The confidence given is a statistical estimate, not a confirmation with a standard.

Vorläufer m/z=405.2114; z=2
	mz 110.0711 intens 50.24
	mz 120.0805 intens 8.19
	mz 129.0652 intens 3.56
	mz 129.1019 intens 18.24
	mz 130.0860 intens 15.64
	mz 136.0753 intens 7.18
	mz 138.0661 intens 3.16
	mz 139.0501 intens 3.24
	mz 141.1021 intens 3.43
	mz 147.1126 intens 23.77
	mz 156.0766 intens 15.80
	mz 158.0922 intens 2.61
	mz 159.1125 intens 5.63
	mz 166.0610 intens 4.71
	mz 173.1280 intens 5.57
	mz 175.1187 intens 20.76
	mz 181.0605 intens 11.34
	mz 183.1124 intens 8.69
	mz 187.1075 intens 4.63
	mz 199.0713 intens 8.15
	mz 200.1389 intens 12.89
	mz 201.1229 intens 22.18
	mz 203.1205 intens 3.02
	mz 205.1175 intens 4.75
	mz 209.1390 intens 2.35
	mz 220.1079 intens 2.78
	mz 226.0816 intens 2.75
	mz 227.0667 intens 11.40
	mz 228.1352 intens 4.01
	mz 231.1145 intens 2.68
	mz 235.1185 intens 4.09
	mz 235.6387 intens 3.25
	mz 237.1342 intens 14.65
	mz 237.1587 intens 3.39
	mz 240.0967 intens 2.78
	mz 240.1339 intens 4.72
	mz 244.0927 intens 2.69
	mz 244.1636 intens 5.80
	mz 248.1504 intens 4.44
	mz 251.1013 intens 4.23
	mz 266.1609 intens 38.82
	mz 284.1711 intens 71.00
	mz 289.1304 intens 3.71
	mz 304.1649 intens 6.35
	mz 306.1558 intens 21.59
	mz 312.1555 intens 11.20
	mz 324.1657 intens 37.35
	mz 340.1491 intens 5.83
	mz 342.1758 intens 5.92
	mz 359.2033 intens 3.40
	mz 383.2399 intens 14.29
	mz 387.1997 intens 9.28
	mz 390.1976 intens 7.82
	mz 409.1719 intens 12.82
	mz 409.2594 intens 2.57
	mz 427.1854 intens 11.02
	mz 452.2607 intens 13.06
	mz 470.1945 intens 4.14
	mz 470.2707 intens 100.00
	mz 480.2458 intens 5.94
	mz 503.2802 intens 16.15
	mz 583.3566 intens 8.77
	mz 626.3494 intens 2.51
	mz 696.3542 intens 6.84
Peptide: [-17.0265]-QDISVHK
Confidence: 99%
Theoretical neutral mass: 808.4079 Da
Mass error: +0.4 ppm
Matched intensity: 71%
Cleavages seen: 5 of 6
Stretches of unproven order: Q1-D2
Fragment annotation: 147.1126 [y1], 284.1711 [y2], 383.2399 [y3], 470.2707 [y4], 235.6387 [y4 2+], 583.3566 [y5], 227.0667 [b2], 340.1491 [b3], 427.1854 [b4], 129.1019 [y1-H2O], 130.0860 [y1-NH3], 266.1609 [y2-H2O], 452.2607 [y4-H2O], 409.1719 [b4-H2O], 199.0713 [a2], 312.1555 [a3], 159.1125 [internal SV-CO], 173.1280 [internal IS-CO], 183.1124 [internal IS-H2O], 187.1075 [internal SV], 201.1229 [internal IS], 209.1390 [internal VH-CO], 237.1342 [internal VH], 306.1558 [internal SVH-H2O], 324.1657 [internal SVH], 110.0711 [immonium H]

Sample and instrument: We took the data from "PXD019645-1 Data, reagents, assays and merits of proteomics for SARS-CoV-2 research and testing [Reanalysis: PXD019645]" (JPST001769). The digest was prepared with trypsin. The experiment used Orbitrap Fusion Lumos as its mass spectrometer.